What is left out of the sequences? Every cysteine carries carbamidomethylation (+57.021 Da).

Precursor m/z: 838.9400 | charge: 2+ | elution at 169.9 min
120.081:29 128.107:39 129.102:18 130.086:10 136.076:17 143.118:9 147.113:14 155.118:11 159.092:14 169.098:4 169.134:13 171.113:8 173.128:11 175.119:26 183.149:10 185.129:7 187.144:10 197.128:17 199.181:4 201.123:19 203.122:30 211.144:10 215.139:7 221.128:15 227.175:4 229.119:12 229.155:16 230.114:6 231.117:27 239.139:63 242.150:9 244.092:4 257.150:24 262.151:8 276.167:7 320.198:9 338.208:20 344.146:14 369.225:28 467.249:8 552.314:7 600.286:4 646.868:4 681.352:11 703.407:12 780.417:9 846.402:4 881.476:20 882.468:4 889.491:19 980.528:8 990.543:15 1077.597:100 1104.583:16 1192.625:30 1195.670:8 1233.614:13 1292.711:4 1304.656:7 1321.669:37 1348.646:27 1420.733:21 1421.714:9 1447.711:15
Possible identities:
- (ac)-LTVEDPVTVEYITR [0.99]
Theoretical neutral mass: 1675.8669 Da; Precursor error: -0.8 ppm; Intensity explained: 57%; Neutral mass: 1675.865 Da; Residues the ladder does not order: L1-T2, Y11-I12
Ion assignments:
m/z 175.119: y1 +R
m/z 276.167: y2 +T
m/z 552.314: y4 +YI
m/z 681.352: y5 +E
m/z 780.417: y6 +V
m/z 881.476: y7 +T
m/z 980.528: y8 +V
m/z 1077.597: y9 +P
m/z 1192.625: y10 +D
m/z 1321.669: y11 +E
m/z 1420.733: y12 +V
m/z 257.150: b2 +(ac)-LT
m/z 600.286: b5 +VED
m/z 1304.656: y11-NH3
m/z 239.139: b2-H2O
m/z 338.208: b3-H2O
m/z 467.249: b4-H2O
m/z 128.107: a1
m/z 229.155: a2
m/z 169.134: int(PV-CO)
m/z 173.128: int(TV-CO)
m/z 187.144: int(IT-CO)
m/z 197.128: int(PV)
m/z 201.123: int(TV)
m/z 215.139: int(IT)
m/z 229.119: int(VE)
m/z 344.146: int(VED)
m/z 136.076: Imm-Y

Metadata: The sample under study is from Homo sapiens. The sample: strain: OVISE; material: cultured cells; genotype: ARID1A mutant with tet-inducible wild-type ARID1A; treatment: doxycycline (ARID1A induction); dose: 1 µg/ml; time: 96 h; medium: RPMI 1640 with 10% fetal calf serum. Digested with trypsin. The technique used to fragment the peptides was HCD.